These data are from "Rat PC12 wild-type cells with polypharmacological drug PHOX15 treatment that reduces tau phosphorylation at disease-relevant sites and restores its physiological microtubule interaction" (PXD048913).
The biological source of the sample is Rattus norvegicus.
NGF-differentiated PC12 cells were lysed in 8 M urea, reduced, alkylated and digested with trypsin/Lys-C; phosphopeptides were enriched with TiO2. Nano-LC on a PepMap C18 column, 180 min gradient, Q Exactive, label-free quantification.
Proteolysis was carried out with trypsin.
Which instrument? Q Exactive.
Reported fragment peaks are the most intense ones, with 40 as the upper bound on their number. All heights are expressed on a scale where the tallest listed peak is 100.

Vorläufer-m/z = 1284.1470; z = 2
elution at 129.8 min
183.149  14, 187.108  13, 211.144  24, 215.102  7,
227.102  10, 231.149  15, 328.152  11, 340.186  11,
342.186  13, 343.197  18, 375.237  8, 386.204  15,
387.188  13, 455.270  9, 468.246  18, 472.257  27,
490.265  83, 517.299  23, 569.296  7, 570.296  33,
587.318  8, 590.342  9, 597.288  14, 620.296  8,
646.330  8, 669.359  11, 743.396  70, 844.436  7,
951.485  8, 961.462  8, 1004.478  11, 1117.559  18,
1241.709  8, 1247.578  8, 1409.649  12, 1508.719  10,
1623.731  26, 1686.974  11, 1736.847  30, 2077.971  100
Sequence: DVKFPLMLDVYELC(cam)TPELQEK
Reliability: 99%
Mods: carbamidomethylation on C14; Theoretical neutral mass: 2566.2699 Da; Share of listed intensity explained: 77%; Cleavages seen: 14 of 20; Precursor neutral mass: 2566.279 Da
Peak assignments:
517.299  y4
646.330  y5 +E
743.396  y6 +P
844.436  y7 +T
1004.478  y8 +C(cam)
1117.559  y9 +L
1409.649  y11 +YE
1508.719  y12 +V
1623.731  y13 +D
1736.847  y14 +L
215.102  b2 +DV
343.197  b3 +K
490.265  b4 +F
587.318  b5 +P
961.462  b16++
386.204  y3-H2O
387.188  y3-NH3
472.257  b4-H2O
570.296  b5-NH3
187.108  a2
183.149  PL-CO internal
211.144  PL internal
227.102  PE internal
328.152  TPE internal
340.186  PEL internal
342.186  PLM internal
375.237  VKF internal
455.270  PLML internal
468.246  PELQ internal
597.288  PELQE internal
669.359  PLMLDV internal